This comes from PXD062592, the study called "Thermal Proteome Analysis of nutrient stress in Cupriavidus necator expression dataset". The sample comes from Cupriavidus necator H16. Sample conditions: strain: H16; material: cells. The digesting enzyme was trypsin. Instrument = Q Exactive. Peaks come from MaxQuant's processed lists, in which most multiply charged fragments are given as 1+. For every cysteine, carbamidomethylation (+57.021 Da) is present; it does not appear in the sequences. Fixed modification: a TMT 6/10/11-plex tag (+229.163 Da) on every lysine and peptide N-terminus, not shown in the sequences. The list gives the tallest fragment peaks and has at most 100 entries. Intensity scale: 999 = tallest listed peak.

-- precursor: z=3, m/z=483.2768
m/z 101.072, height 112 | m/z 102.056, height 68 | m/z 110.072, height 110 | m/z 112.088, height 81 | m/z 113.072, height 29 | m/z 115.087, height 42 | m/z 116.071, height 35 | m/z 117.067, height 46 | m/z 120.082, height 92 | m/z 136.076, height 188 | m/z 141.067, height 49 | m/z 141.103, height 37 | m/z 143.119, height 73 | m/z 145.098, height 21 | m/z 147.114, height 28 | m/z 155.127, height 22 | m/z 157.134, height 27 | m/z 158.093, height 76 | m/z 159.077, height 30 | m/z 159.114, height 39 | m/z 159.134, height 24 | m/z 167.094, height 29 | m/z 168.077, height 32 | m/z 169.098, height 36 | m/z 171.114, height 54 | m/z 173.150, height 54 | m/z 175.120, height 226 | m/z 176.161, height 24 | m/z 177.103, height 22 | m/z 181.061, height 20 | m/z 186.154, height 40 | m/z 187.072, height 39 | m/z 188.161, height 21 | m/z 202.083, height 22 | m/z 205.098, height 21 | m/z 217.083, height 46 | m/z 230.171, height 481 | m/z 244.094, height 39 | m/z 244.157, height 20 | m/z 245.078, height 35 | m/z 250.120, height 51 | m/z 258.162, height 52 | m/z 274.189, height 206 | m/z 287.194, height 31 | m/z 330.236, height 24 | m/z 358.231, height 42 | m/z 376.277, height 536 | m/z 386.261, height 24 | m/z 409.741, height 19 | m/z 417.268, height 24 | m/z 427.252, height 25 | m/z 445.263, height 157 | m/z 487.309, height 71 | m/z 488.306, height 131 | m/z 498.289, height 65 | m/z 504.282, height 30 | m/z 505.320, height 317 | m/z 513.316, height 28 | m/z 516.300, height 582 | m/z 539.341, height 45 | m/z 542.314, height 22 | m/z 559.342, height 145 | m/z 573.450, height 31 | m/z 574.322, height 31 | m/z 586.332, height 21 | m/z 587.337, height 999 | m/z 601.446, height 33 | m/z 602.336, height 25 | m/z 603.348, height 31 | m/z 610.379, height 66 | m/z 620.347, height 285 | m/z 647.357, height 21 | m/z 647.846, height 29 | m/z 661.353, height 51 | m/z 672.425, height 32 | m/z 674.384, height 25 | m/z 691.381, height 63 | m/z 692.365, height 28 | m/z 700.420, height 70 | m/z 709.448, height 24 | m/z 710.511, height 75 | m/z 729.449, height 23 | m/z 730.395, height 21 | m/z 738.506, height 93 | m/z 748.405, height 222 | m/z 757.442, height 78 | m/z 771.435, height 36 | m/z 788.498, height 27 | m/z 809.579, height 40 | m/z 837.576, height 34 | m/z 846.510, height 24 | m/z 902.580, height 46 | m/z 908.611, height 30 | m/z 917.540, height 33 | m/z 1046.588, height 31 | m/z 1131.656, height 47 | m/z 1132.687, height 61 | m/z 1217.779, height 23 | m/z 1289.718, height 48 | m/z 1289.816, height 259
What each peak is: y1 = 376.277, y2 = 505.320, y3 = 620.347, y4 = 691.381, y5 = 748.405, b1 = 287.194, b2 = 358.231, b3 = 445.263, b4 = 516.300, b5 = 587.337, b6 = 700.420, b7 = 757.442, y2-H2O = 487.309, y2-H2O++ = 244.157, y3-H2O = 602.336, y5-H2O = 730.395, b3-H2O = 427.252, b4-H2O = 498.289, a2 = 330.236, a3 = 417.268, a4 = 488.306, a5 = 559.342, a6 = 672.425, a7 = 729.449, internal-AS-H2O = 141.067, internal-IG-CO = 143.119, internal-AS = 159.077, internal-IG = 171.114, internal-AD = 187.072, internal-DE-CO = 217.083, internal-GAD = 244.094, internal-DE = 245.078, imm(E) = 102.056, cleaved tag = 230.171
Best match: GASAAIGADEK
ID confidence: 0.99
Formula: C56[13C]8H108N14[15N]2O21
Monoisotopic mass: 1446.8084 Da
Precursor mass error: +0.1 ppm
Cleavages seen: 10 of 10
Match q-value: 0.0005
Source protein: Phenylalanine--tRNA ligase beta subunit (pheT, Q0KBY8)
Residues the ladder does not order: none